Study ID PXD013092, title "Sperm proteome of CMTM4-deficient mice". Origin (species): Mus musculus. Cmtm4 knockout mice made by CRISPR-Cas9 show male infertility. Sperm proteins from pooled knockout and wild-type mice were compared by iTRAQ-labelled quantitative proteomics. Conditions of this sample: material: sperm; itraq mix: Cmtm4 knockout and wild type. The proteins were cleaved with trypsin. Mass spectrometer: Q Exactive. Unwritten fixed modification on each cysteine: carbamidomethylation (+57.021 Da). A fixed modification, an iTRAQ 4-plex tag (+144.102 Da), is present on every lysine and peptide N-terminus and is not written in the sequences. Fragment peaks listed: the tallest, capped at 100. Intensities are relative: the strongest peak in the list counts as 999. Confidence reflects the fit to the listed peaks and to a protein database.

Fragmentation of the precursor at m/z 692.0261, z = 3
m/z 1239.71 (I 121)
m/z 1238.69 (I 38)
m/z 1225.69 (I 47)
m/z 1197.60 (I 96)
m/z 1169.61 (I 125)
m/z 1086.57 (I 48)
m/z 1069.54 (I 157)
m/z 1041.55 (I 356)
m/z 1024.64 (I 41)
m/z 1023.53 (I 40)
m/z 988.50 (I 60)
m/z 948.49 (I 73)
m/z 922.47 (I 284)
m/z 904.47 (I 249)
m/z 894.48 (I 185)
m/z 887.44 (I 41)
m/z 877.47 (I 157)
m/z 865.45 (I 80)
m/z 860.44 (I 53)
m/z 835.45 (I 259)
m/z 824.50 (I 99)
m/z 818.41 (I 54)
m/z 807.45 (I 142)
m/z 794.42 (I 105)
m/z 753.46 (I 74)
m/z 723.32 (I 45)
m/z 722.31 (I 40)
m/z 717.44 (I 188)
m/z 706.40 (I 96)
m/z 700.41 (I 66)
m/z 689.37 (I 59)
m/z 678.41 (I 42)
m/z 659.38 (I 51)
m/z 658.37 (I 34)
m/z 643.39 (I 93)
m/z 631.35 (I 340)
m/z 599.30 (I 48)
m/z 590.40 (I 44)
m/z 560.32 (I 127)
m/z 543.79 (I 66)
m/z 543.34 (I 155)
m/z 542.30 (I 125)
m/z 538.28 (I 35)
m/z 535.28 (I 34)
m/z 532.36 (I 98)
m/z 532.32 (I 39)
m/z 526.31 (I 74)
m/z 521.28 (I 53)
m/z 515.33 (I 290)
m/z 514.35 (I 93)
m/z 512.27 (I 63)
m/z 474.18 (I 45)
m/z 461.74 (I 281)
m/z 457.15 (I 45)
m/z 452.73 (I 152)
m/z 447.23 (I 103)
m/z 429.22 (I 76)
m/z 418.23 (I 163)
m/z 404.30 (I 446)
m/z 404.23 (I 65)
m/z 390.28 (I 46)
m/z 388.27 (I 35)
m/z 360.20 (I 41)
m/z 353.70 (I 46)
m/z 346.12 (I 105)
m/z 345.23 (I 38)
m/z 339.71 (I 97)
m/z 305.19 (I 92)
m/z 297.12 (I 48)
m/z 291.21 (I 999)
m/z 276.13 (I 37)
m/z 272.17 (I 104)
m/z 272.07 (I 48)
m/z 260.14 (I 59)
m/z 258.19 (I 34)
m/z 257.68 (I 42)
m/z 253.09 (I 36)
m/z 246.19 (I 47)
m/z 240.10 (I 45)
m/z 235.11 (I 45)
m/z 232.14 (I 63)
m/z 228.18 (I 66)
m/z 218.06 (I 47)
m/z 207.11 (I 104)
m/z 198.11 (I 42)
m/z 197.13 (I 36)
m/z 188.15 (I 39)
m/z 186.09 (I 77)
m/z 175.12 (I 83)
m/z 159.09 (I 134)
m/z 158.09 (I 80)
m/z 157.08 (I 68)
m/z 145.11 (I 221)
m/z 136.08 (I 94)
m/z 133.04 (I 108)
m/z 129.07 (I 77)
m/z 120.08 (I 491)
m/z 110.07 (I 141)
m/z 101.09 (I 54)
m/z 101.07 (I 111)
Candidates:
#1 RLEYESFQCGQQIK: near certain
Modifications: only the fixed ones
Formula: C85[13C]6H144N24[15N]2O27S
Calculated mass: 2073.0557 Da
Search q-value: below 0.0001
Observed mass: 2073.056 Da
Assignments:
291.21 y1
120.08 imm(F)
404.30 y2
1041.55 a7
922.47 b6
461.74 b6(2+)
835.45 b5
904.47 b6-H2O
145.11 tag ion
717.44 y5
894.48 a6
418.23 b5(2+)
877.47 y6
1069.54 b7
543.34 b3
452.73 b6-H2O(2+)
807.45 a5
1169.61 a8
101.07 imm(Q)
133.04 imm(C(cam))
346.12 int(QCG)
207.11 int(SF-CO)
272.17 b3(2+)
532.36 y3
706.40 b4
1197.60 b8
136.08 imm(Y)
514.35 y3-H2O
643.39 y4-NH3
186.09 int(GQ)
526.31 b3-NH3
700.41 y5-NH3
988.50 y7-NH3
689.37 b4-NH3
818.41 b5-NH3
860.44 y6-NH3
599.30 b8(2+)
218.06 int(CG)
353.70 b4(2+)
474.18 int(QCGQ)
235.11 int(SF)
678.41 a4
887.44 y13(2+)
276.13 int(FQ)
535.28 b7(2+)